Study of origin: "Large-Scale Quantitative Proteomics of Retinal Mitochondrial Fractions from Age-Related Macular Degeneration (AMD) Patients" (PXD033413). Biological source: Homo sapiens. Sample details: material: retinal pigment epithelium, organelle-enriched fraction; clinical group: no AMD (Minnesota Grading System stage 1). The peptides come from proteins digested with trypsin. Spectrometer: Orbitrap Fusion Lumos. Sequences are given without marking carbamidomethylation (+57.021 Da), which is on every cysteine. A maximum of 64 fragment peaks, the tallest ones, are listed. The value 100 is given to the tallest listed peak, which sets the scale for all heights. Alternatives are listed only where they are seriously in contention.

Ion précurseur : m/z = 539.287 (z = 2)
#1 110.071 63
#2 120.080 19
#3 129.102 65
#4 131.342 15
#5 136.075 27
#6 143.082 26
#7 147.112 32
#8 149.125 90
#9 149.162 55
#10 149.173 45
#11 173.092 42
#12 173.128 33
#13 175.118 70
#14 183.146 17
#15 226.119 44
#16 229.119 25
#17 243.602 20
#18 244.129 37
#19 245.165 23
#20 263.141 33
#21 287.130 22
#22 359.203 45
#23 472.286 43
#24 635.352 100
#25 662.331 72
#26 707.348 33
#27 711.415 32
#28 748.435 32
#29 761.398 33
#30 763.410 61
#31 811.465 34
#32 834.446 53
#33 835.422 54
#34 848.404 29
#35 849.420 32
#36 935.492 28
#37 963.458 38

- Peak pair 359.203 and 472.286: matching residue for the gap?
  Here the gap is 113.083, a match for leucine or isoleucine (L/I) with its residue mass of 113.084.

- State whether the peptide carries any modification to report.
  The answer is no.

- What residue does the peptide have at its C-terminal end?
  Arginine (R)

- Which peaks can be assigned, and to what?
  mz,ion
136.075,immonium Y
143.082,b2
175.118,y1
226.119,b3-H2O
244.129,b3
359.203,y3
472.286,y4
635.352,y5
763.410,y6
834.446,y7
935.492,y8

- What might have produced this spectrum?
  AATAQYLSPR
Confidence: 0.99
Competing matches: none close